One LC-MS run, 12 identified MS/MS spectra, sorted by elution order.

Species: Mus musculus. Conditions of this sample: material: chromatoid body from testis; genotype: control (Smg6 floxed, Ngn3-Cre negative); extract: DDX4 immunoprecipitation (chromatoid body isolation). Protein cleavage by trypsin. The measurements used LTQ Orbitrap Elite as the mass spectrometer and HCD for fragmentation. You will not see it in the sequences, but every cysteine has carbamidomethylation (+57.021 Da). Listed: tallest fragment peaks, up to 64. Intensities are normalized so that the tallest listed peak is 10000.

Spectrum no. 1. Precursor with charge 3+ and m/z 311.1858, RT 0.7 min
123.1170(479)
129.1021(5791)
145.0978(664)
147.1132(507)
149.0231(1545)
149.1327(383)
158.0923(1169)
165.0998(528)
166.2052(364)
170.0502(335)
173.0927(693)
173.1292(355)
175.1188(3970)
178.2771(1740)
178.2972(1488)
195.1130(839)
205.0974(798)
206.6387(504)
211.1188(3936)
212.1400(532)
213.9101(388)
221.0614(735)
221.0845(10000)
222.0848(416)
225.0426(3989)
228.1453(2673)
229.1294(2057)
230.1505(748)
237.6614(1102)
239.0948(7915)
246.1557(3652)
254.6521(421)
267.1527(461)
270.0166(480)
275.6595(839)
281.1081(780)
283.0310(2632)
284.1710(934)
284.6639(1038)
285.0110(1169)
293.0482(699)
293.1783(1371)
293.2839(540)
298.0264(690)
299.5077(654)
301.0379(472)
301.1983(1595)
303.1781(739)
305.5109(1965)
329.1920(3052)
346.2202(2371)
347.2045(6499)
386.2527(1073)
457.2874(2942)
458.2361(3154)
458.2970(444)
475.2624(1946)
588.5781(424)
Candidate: ARTKQTAR
Match probability: 99%
Chemical formula: C37H70N16O12; Explained intensity: 46%; Order not shown by the fragments: A1-R2
Marked peaks:
ion	m/z
int. TA-CO	145.0978
y1-NH3	158.0923
b3 2+	165.0998
int. TA	173.0927
y1	175.1188
b2-NH3	211.1188
int. TK-H2O	212.1400
b2	228.1453
y2-NH3	229.1294
int. TK	230.1505
y2	246.1557
b5-H2O 2+	284.1710
b5-NH3 2+	284.6639
b5 2+	293.1783
a3	301.1983
precursor-NH3 3+	305.5109
b3	329.1920
y3	347.2045
int. RTK	386.2527
b4	457.2874
y4-NH3	458.2361
y4	475.2624

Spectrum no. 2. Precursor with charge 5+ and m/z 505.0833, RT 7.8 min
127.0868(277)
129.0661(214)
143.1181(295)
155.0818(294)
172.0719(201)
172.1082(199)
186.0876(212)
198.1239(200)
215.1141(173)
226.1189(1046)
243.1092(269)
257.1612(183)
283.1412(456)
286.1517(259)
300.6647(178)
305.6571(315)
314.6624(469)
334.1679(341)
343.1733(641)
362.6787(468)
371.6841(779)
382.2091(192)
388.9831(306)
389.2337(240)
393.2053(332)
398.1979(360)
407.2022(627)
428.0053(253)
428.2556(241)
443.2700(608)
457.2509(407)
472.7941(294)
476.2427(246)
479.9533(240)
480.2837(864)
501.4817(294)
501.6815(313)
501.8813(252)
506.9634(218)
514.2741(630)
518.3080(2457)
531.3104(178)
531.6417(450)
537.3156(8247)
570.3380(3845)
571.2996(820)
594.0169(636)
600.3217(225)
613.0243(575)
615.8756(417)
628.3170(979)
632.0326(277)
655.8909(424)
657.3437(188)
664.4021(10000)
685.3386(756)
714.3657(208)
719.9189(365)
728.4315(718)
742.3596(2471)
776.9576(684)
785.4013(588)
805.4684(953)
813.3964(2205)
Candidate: TRAGAGGGGGAVGPQPSAKPRPKPPPR
Match probability: 99%
Chemical formula: C108H181N39O31; Explained intensity: 92%; Protein match: Centromere protein V (Cenpv, Q9CXS4); Species: Mus musculus; Order not shown by the fragments: T1-A5, S17-K19, P20-R27
Marked peaks:
ion	m/z
int. GP-CO	127.0868
int. AG	129.0661
int. GP	155.0818
int. GGG	172.0719
int. GAG	186.0876
int. PQ-CO	198.1239
int. PQ	226.1189
int. GAGG	243.1092
int. GPQ	283.1412
b7 2+	286.1517
b8-H2O 2+	305.6571
b8 2+	314.6624
b9-H2O 2+	334.1679
b9 2+	343.1733
b10-H2O 2+	362.6787
b10 2+	371.6841
int. VGPQ	382.2091
b11-H2O 2+	398.1979
b11 2+	407.2022
y12 3+	443.2700
b5	457.2509
y8 2+	472.7941
b13-H2O 2+	476.2427
precursor-H2O 5+	501.4817
precursor-NH3 5+	501.6815
precursor-NH3 5+ iso1	501.8813
b6	514.2741
y14 3+	518.3080
y15 3+	537.3156
y16 3+	570.3380
b7	571.2996
y17 3+	594.0169
a8	600.3217
y18 3+	613.0243
y11 2+	615.8756
b8	628.3170
y19 3+	632.0326
y12-NH3 2+	655.8909
a9	657.3437
y12 2+	664.4021
b9	685.3386
a10	714.3657
y13-NH3 2+	719.9189
y13 2+	728.4315
b10	742.3596
y14 2+	776.9576
a11	785.4013
y15 2+	805.4684
b11	813.3964

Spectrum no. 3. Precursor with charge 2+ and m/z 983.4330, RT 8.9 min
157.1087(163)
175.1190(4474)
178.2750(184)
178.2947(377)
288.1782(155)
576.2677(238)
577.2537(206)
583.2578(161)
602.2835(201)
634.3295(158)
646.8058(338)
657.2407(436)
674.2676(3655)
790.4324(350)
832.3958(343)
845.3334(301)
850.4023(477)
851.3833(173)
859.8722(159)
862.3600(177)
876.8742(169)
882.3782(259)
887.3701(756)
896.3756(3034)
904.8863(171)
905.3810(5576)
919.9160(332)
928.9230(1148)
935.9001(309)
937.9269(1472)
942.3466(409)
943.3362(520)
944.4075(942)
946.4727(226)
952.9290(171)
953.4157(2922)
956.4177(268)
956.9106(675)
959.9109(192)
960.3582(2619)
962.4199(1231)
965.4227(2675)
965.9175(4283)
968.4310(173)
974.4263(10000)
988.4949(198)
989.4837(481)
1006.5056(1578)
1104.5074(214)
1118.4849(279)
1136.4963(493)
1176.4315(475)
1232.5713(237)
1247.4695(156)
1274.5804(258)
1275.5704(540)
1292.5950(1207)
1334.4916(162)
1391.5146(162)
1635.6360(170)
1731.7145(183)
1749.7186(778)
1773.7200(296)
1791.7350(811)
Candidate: RGGCQDGNDSEASGPFRR
Match probability: 99%
Chemical formula: C76H120N30O30S; Explained intensity: 64%; Protein match: ATP-dependent RNA helicase DDX4 (Ddx4, Q61496); Species: Mus musculus; Order not shown by the fragments: G3-D6, G7-N8, S10-E11, P15-F16
Marked peaks:
ion	m/z
y1-H2O	157.1087
y1	175.1190
y12 2+	646.8058
b6-NH3	657.2407
b6	674.2676
y7	790.4324
b8	845.3334
y16 2+	876.8742
b17-H2O 2+	887.3701
b17 2+	896.3756
y17 2+	905.3810
b9-H2O	942.3466
b9-NH3	943.3362
b9	960.3582
precursor-H2O 2+	974.4263
y9-H2O	988.4949
y9-NH3	989.4837
y9	1006.5056
y10-NH3	1104.5074
b11	1176.4315
b12	1247.4695
y12-H2O	1274.5804
y12-NH3	1275.5704
y12	1292.5950
b13	1334.4916
b14	1391.5146
b16	1635.6360
b17-H2O	1773.7200
b17	1791.7350

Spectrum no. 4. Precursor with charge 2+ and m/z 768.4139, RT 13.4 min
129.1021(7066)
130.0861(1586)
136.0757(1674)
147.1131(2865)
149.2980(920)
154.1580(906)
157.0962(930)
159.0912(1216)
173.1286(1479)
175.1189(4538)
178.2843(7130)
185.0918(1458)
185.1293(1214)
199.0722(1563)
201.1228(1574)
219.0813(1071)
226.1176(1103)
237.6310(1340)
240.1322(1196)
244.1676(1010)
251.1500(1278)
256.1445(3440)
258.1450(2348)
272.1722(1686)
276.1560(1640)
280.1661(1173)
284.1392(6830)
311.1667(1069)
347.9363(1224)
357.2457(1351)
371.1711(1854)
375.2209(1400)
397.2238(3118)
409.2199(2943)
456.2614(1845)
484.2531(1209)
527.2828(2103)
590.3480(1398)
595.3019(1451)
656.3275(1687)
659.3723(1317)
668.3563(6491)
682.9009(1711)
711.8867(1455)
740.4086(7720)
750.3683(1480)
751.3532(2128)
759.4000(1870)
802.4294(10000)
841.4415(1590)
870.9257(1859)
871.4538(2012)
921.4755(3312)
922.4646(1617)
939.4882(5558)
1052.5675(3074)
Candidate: LSPWIHPDSKVEK
Match probability: 99%
Chemical formula: C71H110N18O20; Explained intensity: 50%; Protein match: Protein arginine N-methyltransferase 5 (Prmt5, Q8CIG8); Species: Mus musculus; Order not shown by the fragments: L1-S2, P3-W4, P7-D8, S9-K10
Marked peaks:
ion	m/z
y1-H2O	129.1021
y1-NH3	130.0861
y1	147.1131
immonium W	159.0912
a2	173.1286
b2	201.1228
y2-H2O	258.1450
y2	276.1560
b3-H2O	280.1661
int. SPW	371.1711
y3	375.2209
int. PWI	397.2238
a4	456.2614
b4	484.2531
int. PDSKV	527.2828
y5	590.3480
int. PDSKVE	656.3275
y11 2+	668.3563
precursor-H2O 2+	759.4000
y7	802.4294
y8-H2O	921.4755
y8-NH3	922.4646
y8	939.4882
y9	1052.5675

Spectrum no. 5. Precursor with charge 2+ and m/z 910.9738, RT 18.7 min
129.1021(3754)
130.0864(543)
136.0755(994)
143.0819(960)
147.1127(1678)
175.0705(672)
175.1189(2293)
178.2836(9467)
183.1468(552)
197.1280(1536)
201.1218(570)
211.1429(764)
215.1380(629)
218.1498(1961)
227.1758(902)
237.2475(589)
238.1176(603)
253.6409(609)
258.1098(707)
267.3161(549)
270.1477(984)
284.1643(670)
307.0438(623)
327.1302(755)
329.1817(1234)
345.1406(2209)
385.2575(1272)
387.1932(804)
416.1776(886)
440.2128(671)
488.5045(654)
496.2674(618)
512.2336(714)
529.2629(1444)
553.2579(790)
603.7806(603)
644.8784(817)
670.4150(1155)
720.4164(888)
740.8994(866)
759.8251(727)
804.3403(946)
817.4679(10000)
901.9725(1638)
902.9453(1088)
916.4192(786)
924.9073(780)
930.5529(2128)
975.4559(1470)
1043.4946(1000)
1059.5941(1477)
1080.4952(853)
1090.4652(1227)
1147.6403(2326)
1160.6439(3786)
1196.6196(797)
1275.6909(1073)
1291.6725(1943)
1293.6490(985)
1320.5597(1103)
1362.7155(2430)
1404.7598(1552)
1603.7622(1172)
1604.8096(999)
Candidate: SSLEEQSFSRPLLEAK
Match probability: 90%
Chemical formula: C79H129N21O28; Explained intensity: 21%; Protein match: RIMS-binding protein 3 (Rimbp3, Q3V0F0); Species: Mus musculus; Order not shown by the fragments: L3-E4, S7-R10, P11-E14
Marked peaks:
ion	m/z
y1-H2O	129.1021
y1-NH3	130.0864
y1	147.1127
b2	175.0705
y2-NH3	201.1218
y2	218.1498
b3-H2O	270.1477
y3-H2O	329.1817
y6	670.4150
precursor-H2O 2+	901.9725
y10	1147.6403
y11	1275.6909
y12	1404.7598
Looks chimeric with: AASDIAMTELPPTHPIR/2 at m/z 910.47, with b2 143.0819, y1 175.1189, b4 345.1406, y3 385.2575, b6 529.2629, y6 720.4164, y7 817.4679, y8 930.5529, y9 1059.5941, y10 1160.6439, y12 1362.7155

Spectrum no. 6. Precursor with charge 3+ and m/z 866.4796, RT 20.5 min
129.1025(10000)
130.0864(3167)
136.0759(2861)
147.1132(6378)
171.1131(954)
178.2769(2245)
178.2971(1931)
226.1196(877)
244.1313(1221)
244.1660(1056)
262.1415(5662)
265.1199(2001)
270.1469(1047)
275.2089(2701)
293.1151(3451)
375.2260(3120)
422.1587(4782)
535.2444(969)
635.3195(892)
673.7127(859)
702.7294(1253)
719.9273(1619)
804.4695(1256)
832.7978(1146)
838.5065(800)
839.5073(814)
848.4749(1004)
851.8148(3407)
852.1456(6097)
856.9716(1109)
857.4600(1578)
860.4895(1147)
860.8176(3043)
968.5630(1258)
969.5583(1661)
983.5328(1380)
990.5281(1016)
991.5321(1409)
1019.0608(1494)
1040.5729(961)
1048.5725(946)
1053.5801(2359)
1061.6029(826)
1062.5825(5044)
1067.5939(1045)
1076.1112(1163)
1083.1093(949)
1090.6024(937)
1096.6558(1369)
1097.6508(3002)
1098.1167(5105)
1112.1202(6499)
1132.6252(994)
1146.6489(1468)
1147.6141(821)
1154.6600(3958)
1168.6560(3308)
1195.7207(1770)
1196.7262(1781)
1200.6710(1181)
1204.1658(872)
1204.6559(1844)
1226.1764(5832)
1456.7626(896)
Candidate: TPATQAIRVEAISLRPSSSASVLDK
Match probability: 90%
Chemical formula: C111H193N33O38; Explained intensity: 46%; Protein match: Mex3 RNA binding family member D (Mex3d, F6TY75); Species: Mus musculus; Order not shown by the fragments: P2-A3, T4-E10, A11-R15, P16-S19
Marked peaks:
ion	m/z
y1-H2O	129.1025
y1-NH3	130.0864
y1	147.1132
a2	171.1131
y2-H2O	244.1313
y2	262.1415
b3	270.1469
y3	375.2260
b15 2+	804.4695
y24 3+	832.7978
precursor-H2O 3+	860.4895
precursor-NH3 3+	860.8176
b19 2+	983.5328
y10	990.5281
b20 2+	1019.0608
b21-H2O 2+	1053.5801
b21 2+	1062.5825
b10	1067.5939
b22 2+	1112.1202
b23 2+	1168.6560
b24 2+	1226.1764

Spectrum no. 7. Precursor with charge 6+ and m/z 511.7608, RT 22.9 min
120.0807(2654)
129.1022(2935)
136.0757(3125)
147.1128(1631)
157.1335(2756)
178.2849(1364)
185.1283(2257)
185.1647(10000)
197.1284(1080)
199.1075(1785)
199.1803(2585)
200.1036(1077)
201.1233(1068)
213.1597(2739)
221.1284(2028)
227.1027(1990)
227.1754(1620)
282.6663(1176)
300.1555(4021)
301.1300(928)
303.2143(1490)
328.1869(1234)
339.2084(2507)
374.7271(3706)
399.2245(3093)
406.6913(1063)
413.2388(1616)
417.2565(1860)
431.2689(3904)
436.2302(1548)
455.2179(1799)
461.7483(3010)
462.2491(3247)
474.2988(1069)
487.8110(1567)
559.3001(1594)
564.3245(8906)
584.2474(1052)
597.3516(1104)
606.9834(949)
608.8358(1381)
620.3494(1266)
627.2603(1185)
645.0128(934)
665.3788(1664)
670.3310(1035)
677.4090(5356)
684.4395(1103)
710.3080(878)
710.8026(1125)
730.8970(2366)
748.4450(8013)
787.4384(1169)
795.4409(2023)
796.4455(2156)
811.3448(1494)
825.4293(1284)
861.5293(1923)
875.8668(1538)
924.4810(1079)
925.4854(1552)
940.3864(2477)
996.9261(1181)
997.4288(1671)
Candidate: VIAQYHAVMNDHHTSEEELLAIFNRK
Match probability: 90%
Chemical formula: C135H209N39O41S; Explained intensity: 53%; Protein match: Cell growth-regulating nucleolar protein (Lyar, Q08288); Species: Mus musculus; Order not shown by the fragments: V1-I2, A3-E18
Marked peaks:
ion	m/z
immonium F	120.0807
y1-H2O	129.1022
immonium Y	136.0757
y1	147.1128
int. IA-CO	157.1335
int. IA	185.1283
a2	185.1647
int. LL-CO	199.1803
int. AQ	200.1036
b2	213.1597
int. LL	227.1754
y4 2+	282.6663
int. YH	301.1300
y2	303.2143
y5 2+	339.2084
y6 2+	374.7271
y3	417.2565
y7 2+	431.2689
y8 2+	487.8110
y4	564.3245
y5	677.4090
y6	748.4450
y7	861.5293

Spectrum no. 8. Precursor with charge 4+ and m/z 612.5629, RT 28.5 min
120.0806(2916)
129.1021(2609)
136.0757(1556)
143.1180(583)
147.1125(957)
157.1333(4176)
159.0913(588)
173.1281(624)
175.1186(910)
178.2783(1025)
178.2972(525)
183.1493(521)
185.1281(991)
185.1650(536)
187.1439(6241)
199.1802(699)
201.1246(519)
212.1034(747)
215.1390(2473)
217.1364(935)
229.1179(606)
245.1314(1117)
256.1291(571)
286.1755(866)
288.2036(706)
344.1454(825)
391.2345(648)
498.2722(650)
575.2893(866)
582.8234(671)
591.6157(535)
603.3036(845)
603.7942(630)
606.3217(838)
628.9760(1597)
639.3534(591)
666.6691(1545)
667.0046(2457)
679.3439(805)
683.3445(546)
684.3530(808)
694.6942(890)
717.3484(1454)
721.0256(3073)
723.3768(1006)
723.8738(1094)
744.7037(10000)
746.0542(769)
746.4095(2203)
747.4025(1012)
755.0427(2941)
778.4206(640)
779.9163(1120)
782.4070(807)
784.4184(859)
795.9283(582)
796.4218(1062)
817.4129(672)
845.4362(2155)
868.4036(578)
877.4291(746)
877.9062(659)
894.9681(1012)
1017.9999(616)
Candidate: AILDDMVMLGKESGLHSFEQVK
Match probability: 90%
Chemical formula: C107H175N27O34S2; Explained intensity: 28%; Protein match: Long-chain-fatty-acid--CoA ligase 6 (Acsl6, Q91WC3); Species: Mus musculus; Order not shown by the fragments: A1-I2, D5-M6, G10-V21
Marked peaks:
ion	m/z
immonium F	120.0806
y1-H2O	129.1021
y1	147.1125
a2	157.1333
b2	185.1281
int. LDD	344.1454
y19 3+	717.3484
y13 2+	723.3768
y13 2+ iso1	723.8738
y20 3+	755.0427
y14 2+	779.9163
y15 2+	845.4362
y16 2+	894.9681
y18 2+	1017.9999

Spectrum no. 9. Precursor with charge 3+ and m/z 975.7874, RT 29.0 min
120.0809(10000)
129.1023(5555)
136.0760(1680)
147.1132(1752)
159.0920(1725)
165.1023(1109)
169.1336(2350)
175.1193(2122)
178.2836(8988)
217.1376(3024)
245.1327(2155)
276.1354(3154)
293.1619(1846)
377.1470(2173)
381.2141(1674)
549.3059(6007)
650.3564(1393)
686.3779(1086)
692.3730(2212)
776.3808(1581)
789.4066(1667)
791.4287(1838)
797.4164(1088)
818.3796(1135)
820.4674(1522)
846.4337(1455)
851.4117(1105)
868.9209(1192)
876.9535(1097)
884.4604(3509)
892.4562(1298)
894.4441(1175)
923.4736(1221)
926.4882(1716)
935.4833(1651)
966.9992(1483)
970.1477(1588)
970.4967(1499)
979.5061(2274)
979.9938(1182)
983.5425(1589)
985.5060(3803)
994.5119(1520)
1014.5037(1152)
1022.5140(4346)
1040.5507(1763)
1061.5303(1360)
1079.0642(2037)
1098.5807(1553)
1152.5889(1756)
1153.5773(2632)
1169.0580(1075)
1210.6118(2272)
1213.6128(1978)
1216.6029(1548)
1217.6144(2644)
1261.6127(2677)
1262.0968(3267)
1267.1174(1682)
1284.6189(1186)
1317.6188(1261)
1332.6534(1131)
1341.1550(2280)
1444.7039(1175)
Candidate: AGFQGECIDFVKECADLTSFTPASFK
Match probability: 90%
Chemical formula: C130H193N31O42S2; Explained intensity: 31%; Protein match: Beta/gamma crystallin domain-containing protein 3 (Crybg3, Q80W49); Species: Mus musculus; Order not shown by the fragments: A1-F3, Q4-V11, K12-E13, C14-A15, P22-A23, S24-F25
Marked peaks:
ion	m/z
immonium F	120.0809
y1-H2O	129.1023
y1	147.1132
b3	276.1354
y3	381.2141
y5	549.3059
y6	650.3564
y7	797.4164
y15 2+	851.4117
y8	884.4604
y9	985.5060
y10	1098.5807
y11	1213.6128
y13	1444.7039

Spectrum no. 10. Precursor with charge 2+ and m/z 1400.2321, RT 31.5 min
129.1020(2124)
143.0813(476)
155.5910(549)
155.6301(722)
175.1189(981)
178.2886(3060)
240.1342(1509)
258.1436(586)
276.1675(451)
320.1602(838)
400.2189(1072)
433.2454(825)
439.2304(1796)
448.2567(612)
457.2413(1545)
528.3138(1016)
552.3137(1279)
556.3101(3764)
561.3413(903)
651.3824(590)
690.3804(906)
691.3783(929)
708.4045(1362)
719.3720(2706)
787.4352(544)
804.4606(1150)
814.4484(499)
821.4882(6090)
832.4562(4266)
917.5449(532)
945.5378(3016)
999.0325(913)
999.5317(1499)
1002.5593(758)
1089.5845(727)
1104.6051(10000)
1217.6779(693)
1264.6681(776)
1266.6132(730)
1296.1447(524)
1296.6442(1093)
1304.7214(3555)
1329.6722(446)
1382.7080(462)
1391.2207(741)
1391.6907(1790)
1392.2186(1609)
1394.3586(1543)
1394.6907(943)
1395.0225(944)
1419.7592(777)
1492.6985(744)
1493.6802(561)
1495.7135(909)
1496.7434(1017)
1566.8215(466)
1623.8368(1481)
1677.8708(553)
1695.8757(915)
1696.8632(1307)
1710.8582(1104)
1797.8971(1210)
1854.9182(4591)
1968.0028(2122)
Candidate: AAEKGVYIIGSSGFDSIPADLGVLYTR
Match probability: 99%
Chemical formula: C127H199N31O40; Explained intensity: 72%; Protein match: Saccharopine dehydrogenase-like oxidoreductase (Sccpdh, Q8R127); Species: Mus musculus; Order not shown by the fragments: P18-D20
Marked peaks:
ion	m/z
b2	143.0813
y1	175.1189
int. EK-H2O	240.1342
int. EK	258.1436
y2	276.1675
int. GVY	320.1602
b4	400.2189
int. GVYI	433.2454
y3	439.2304
int. KGVY	448.2567
b5	457.2413
a6	528.3138
y4	552.3137
b6	556.3101
y5	651.3824
y6-NH3	691.3783
y6	708.4045
b7	719.3720
y7-NH3	804.4606
b8-H2O	814.4484
y7	821.4882
b8	832.4562
a9	917.5449
b9	945.5378
b10	1002.5593
b11	1089.5845
y10	1104.6051
y11	1217.6779
y24 2+	1264.6681
y12	1304.7214
precursor-H2O 2+	1391.2207
y13	1419.7592
y14	1566.8215
y15	1623.8368
b17	1695.8757
y16	1710.8582
y17	1797.8971
y18	1854.9182
y19	1968.0028

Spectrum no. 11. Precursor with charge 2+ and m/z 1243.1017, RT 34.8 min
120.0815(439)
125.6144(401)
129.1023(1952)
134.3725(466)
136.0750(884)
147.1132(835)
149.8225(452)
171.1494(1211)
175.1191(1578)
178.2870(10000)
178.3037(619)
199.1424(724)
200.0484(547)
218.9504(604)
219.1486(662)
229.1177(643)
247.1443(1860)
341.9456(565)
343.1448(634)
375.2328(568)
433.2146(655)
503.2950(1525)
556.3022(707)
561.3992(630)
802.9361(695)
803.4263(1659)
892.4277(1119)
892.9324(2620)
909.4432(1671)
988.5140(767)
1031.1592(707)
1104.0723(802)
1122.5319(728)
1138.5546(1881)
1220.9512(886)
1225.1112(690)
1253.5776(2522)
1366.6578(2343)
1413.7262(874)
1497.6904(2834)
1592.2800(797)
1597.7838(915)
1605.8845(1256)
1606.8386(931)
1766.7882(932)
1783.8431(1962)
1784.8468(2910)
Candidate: VFVLDEADVMIDTQGFSDQSIR
Match probability: 90%
Chemical formula: C108H169N27O38S; Explained intensity: 31%; Protein match: ATP-dependent RNA helicase DDX25 (Ddx25, Q9QY15); Species: Mus musculus; Order not shown by the fragments: V1-F2, V3-V9, T13-Q14, G15-D18, S20-I21
Marked peaks:
ion	m/z
immonium F	120.0815
y1	175.1191
a2	219.1486
b2	247.1443
y3	375.2328
y4	503.2950
y8-NH3	892.4277
y8	909.4432
y10	1138.5546
y11	1253.5776
y12	1366.6578
y13	1497.6904

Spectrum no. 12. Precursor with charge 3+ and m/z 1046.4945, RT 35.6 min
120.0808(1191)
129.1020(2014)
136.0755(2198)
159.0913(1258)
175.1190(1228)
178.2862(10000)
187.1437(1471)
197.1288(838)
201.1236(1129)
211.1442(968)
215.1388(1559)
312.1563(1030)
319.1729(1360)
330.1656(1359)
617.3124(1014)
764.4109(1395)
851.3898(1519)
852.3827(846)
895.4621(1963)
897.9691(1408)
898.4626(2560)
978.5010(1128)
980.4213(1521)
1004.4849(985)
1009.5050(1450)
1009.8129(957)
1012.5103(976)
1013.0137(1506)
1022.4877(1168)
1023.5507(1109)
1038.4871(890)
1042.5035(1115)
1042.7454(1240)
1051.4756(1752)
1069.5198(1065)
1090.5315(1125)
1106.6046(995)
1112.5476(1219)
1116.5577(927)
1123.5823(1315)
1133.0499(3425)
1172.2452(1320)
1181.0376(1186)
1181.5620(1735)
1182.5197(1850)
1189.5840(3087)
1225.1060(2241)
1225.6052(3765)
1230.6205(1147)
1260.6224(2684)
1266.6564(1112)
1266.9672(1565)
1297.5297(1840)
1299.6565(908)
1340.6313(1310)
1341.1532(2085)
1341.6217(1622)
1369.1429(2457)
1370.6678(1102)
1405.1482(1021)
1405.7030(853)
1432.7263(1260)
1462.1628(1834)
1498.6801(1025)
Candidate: LTDAGCAALGALRELQSLDMAECCLVSGR
Match probability: 90%
Chemical formula: C127H217N39O45S4; Explained intensity: 38%; Protein match: F-box and leucine-rich repeat protein 9 (Fbxl9, A0A1B0GQY9); Species: Mus musculus; Order not shown by the fragments: L1-T2, G10-L18, C23-V26, S27-G28
Marked peaks:
ion	m/z
y1	175.1190
a2	187.1437
b2-H2O	197.1288
b2	215.1388
b3-H2O	312.1563
y3	319.1729
b3	330.1656
y7	851.3898
b19 2+	978.5010
y8	980.4213
y9	1051.4756
y20 2+	1133.0499
y10	1182.5197
y21 2+	1189.5840
y22 2+	1225.1060
y22 2+ iso1	1225.6052
y23 2+	1260.6224
y11	1297.5297
y24 2+	1340.6313
y25 2+	1369.1429
y27 2+	1462.1628